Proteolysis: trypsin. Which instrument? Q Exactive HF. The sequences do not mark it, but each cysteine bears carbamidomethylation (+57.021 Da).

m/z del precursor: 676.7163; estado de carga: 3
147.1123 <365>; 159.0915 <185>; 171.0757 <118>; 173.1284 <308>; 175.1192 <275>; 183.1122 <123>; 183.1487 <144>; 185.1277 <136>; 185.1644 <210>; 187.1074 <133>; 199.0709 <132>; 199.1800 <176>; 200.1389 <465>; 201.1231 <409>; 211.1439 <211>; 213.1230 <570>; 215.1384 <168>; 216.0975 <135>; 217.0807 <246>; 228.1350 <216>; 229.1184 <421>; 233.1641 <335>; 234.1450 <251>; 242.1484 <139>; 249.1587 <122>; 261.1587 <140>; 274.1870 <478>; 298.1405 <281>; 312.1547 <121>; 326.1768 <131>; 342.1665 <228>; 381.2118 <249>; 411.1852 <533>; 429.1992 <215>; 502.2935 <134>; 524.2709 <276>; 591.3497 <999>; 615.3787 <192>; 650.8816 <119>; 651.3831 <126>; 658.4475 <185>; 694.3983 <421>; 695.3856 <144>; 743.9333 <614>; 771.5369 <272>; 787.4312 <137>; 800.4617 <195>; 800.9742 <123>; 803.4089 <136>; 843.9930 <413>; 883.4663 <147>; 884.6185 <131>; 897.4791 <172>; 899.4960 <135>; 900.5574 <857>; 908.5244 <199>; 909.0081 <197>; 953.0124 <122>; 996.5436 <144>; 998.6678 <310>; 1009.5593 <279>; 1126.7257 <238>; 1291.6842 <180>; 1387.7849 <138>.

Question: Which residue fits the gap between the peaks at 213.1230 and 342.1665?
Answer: The spacing of 129.0435 matches glutamate (E), whose residue mass is 129.0426.

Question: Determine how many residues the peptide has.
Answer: The peptide is 19 residues long.

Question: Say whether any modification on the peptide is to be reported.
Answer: Yes, record acetylation on the N-terminus.

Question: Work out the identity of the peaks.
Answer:
y(1): 147.1123
internal SI-CO: 173.1284
internal SI-H2O: 183.1122
internal PL-CO: 183.1487
a(2): 185.1277
internal VS: 187.1074
internal ES-H2O: 199.0709
internal SI: 201.1231
internal PL: 211.1439
b(2): 213.1230
internal NT: 216.0975
internal ES: 217.0807
internal VE: 229.1184
internal LF-CO: 233.1641
y(2): 234.1450
internal LF: 261.1587
b(3): 342.1665
y(3): 381.2118
b(4)-H2O: 411.1852
b(4): 429.1992
b(5)-H2O: 524.2709
y(5): 591.3497
y(12)^2: 650.8816
y(12)^2 isotope: 651.3831
y(13)^2: 694.3983
y(14)^2: 743.9333
y(15)^2: 800.4617
y(16)^2: 843.9930
y(17)-H2O^2: 899.4960
y(8): 900.5574
y(17)^2: 908.5244
y(13): 1387.7849

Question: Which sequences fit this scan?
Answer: (ac)-AVESIVSGNTKPLVPLFSK (near certain, 99%)

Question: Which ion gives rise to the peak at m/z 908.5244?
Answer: The ion at m/z 908.5244 is y(17)^2, corresponding to the last 17 residues (ESIVSGNTKPLVPLFSK), charge 2+.

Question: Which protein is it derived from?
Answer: Protein N-terminal glutamine amidohydrolase (A0A7M7GAU9), residues 2 to 20.

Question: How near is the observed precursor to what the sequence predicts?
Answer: By calculation the m/z is 676.7174, which means an error of -1.6 ppm.